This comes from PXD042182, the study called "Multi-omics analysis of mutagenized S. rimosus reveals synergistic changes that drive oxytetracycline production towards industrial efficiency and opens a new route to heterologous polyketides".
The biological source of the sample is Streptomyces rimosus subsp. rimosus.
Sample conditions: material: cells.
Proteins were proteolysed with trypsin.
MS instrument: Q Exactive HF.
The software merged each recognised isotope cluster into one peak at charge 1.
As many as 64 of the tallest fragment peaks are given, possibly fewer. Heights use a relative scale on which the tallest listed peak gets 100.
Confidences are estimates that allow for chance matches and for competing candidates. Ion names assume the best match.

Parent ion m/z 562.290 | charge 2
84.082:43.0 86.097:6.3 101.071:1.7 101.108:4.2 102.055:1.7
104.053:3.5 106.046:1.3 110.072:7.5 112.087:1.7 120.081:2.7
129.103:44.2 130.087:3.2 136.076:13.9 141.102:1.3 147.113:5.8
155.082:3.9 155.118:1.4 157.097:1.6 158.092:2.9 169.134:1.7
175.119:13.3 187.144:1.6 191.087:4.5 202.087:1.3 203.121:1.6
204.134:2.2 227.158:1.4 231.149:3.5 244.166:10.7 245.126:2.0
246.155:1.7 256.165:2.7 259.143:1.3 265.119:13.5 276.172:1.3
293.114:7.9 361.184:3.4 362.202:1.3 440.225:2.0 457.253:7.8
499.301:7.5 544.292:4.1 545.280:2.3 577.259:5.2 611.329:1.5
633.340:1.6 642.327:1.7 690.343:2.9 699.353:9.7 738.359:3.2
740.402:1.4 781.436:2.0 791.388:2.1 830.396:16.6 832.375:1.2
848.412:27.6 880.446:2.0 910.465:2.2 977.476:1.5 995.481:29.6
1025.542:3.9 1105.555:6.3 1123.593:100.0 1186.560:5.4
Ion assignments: 175.119 is y1; 361.184 is y3; 577.259 is y5; 690.343 is y6; 791.388 is y7; 848.412 is y8; 995.481 is y9; 276.172 is b2; 158.092 is y1-NH3; 830.396 is y8-H2O; 977.476 is y9-H2O; 259.143 is b2-NH3; 101.108 is a1; 84.082 is immonium K-NH3; 86.097 is immonium L/I; 102.055 is immonium E; 112.087 is immonium R-NH3; 120.081 is immonium F
Hits:
1) KFGTLSEGER (confidence 0.99)
Theoretical neutral mass: 1122.5669 Da
Share of listed intensity explained: 35%
Bond coverage: 7 of 9
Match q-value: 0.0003
Source protein: ABC transporter ATP-binding protein YlmA (ylmA2, A0ABY3Z927)
Taxon: Streptomyces rimosus
Order taken from the database: S6-E7, G8-E9